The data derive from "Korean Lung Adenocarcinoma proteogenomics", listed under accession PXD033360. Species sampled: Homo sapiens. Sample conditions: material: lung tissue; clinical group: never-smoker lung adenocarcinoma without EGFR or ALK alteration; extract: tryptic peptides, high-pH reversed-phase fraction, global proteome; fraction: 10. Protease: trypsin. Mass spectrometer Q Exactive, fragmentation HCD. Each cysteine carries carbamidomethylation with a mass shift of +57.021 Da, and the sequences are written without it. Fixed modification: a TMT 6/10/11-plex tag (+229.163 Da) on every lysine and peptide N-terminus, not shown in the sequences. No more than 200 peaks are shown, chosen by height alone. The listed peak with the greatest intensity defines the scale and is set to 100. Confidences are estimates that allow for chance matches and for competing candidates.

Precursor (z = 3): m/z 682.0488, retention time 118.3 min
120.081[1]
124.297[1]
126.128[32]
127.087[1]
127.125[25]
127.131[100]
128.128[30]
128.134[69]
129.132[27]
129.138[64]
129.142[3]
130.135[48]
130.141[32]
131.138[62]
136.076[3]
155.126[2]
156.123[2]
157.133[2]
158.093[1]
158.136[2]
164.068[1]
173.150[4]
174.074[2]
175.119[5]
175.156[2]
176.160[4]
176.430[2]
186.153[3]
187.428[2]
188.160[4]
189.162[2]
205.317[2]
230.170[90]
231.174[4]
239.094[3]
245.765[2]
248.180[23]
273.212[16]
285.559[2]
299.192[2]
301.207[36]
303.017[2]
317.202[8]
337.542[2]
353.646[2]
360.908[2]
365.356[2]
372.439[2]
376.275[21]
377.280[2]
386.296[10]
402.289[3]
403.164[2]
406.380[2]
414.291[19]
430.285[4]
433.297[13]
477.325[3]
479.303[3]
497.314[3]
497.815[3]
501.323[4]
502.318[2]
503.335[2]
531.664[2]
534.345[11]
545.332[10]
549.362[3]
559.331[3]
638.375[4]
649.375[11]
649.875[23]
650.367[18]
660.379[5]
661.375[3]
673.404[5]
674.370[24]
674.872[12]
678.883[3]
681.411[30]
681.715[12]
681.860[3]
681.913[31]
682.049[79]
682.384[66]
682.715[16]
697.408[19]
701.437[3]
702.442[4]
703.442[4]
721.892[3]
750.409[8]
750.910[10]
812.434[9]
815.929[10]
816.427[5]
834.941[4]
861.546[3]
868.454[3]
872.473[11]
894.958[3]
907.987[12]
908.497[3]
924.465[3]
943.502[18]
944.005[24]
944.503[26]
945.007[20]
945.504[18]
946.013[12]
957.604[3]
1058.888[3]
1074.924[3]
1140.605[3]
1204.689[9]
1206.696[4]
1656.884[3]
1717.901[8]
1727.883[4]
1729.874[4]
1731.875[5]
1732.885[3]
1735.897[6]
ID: AIMGSGKEDYTGK 99%
Theoretical neutral mass: 2043.1279 Da | Error: -1.6 ppm | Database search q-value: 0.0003 | Protein: Spermine synthase (SMS, P52788) | Position in protein: 180-192 | Taxon: Homo sapiens | Measured neutral mass: 2043.125 Da | Stretches of unproven order: S5-G6, K7-E8
Peak labels: y1 +K = 376.275; y2 +G = 433.297; y3 +T = 534.345; y4 +Y = 697.408; y5 +D = 812.434; y7^2+ +KE = 649.875; y9^2+ +SG = 721.892; y10^2+ +G = 750.409; y11^2+ +M = 815.929; y12^2+ +I = 872.473; b1 +A = 301.207; b2 +I = 414.291; b3 +M = 545.332; b9^2+ = 674.370; b12^2+ +YTG = 834.941; a1 = 273.212; a2 = 386.296; precursor^3+ = 682.049; internal-SGK = 502.318; imm Y = 136.076; whole tag = 230.170; reporter = 126.128; reporter = 127.125; reporter = 127.131; reporter = 128.128; reporter = 128.134; reporter = 129.132; reporter = 129.138; reporter = 129.142; reporter = 130.135; reporter = 130.141; reporter = 131.138; whole tag M+1 = 231.174; y1 M+1 = 377.280; b9^2+ M+1 = 674.872; precursor^3+ M+1 = 682.384; precursor^3+ M+2 = 682.715; y10^2+ M+1 = 750.910; y11^2+ M+1 = 816.427